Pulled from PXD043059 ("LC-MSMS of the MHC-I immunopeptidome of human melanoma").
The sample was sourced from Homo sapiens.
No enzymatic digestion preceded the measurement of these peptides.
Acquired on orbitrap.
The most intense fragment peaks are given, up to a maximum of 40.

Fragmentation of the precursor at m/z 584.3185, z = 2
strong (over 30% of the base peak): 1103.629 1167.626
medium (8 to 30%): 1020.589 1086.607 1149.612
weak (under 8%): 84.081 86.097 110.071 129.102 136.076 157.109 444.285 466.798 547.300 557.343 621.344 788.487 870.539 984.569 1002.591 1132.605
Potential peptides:
* RFKDRIVSM(+15.99), 90%
Mass error: -0.5 ppm
Share of listed intensity explained: 38%
Observed mass: 1166.622 Da
Ions assigned: [(1167.626, "precursor"), (84.081, "Imm-K-NH3"), (547.300, "b4"), (86.097, "Imm-L/I"), (1002.591, "b8"), (557.343, "y5-CH4SO"), (984.569, "b8-H2O"), (621.344, "y5")]